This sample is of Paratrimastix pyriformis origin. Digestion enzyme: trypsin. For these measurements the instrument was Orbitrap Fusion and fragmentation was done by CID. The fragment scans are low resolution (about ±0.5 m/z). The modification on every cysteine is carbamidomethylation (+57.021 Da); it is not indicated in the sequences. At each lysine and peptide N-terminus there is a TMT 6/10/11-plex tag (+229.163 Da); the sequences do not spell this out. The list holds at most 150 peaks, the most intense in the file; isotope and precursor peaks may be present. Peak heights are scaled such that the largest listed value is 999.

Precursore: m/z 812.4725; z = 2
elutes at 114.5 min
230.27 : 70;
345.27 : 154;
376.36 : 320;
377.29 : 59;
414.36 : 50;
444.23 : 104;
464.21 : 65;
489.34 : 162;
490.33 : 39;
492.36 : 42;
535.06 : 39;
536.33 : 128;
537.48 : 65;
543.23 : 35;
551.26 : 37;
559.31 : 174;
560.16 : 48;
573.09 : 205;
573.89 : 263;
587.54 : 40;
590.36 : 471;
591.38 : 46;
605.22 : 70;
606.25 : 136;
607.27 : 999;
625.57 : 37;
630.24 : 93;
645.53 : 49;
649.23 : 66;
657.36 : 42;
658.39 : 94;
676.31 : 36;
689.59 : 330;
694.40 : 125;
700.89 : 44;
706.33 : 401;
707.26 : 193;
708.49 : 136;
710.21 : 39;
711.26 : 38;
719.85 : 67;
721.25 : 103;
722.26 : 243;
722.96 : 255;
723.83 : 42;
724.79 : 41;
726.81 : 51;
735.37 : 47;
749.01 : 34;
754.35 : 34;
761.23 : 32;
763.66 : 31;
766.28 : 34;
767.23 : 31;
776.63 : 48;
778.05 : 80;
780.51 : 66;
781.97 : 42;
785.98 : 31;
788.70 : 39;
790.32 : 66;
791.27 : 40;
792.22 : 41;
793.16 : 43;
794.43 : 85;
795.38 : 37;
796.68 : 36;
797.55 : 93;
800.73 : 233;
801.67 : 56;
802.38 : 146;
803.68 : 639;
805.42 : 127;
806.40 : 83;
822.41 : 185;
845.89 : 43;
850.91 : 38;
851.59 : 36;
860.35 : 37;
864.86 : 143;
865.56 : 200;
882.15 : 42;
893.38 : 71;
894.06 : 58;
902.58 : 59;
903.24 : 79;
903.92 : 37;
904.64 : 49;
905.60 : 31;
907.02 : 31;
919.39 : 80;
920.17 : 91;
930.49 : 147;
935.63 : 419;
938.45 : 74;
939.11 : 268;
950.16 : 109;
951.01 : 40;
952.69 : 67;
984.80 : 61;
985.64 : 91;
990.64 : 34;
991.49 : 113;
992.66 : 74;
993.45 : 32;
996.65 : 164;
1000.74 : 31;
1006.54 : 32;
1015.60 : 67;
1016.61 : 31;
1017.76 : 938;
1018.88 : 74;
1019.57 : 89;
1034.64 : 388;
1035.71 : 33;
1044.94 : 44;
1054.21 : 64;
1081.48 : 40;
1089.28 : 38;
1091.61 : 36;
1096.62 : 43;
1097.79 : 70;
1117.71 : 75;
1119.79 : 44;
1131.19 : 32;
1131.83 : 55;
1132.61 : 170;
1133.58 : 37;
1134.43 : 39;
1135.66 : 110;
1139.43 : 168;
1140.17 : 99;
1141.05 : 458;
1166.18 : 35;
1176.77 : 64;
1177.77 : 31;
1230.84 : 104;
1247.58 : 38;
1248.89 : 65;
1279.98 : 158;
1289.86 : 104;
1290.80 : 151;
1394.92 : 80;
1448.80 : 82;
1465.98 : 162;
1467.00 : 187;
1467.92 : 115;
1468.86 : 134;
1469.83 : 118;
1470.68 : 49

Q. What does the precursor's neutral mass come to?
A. M = (m/z − 1.00728) × 2 = 1622.930 Da.

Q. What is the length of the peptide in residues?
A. Residues: 10.

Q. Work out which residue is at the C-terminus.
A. K (lysine).

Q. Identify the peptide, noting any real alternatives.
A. DFDSQLVTLK
Confidence in the match: 0.99
Other candidates: none found

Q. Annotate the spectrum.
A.
345.27,b1
376.36,y1
377.29,y1+i
489.34,y2
490.33,y2+i
492.36,b2
590.36,y3
591.38,y3+i
607.27,b3
676.31,b4-H2O
689.59,y4
694.40,b4
794.43,a5
803.68,parent-H2O²⁺
805.42,b5-NH3
806.40,b5-NH3+i
822.41,b5
935.63,b6
1000.74,y7-NH3
1017.76,y7
1018.88,y7+i
1034.64,b7
1035.71,b7+i
1117.71,b8-H2O
1132.61,y8
1133.58,y8+i
1135.66,b8
1248.89,b9

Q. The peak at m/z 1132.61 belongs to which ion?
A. Peak m/z 1132.61 -> y8: the last 8 residues (DSQLVTLK), charge 1+.